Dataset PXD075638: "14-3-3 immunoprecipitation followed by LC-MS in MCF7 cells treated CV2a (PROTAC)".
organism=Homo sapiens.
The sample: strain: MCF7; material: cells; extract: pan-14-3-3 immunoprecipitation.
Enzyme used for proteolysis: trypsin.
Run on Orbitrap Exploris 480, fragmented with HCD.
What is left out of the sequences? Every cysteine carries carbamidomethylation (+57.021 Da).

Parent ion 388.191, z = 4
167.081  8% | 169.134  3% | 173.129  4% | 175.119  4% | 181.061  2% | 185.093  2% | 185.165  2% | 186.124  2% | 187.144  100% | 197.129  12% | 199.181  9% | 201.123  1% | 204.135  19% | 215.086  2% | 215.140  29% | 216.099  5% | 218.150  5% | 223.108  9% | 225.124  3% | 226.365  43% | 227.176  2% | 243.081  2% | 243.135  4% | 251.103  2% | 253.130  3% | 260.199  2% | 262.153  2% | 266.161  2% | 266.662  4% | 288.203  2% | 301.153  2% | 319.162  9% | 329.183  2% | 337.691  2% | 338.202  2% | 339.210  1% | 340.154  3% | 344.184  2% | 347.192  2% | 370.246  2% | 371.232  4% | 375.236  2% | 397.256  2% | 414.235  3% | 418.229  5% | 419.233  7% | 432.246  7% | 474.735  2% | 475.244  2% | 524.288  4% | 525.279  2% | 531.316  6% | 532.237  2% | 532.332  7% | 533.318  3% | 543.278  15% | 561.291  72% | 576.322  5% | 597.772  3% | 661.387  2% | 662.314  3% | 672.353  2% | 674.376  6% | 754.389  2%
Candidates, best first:
1. LLEMDGHNQDHLK (confidence 0.90)
Modifications: none; Calculated mass: 1548.7355 Da; Backbone bonds with an ion: 6 of 12; Residues whose order the peaks leave open: M4-D5, G6-H7, N8-D10, L12-K13
Peaks accounted for:
199.181  a2
227.176  b2
260.199  y2
338.202  b3-H2O
397.256  y3
474.735  y8^2+
597.772  y10^2+
754.389  y6
Probable co-eluting peptide: TIELDGK/2 at m/z 388.21, with y2 204.135, b2 215.140, y3 319.162, b3 344.184, y4 432.246, y5 561.291, y6 674.376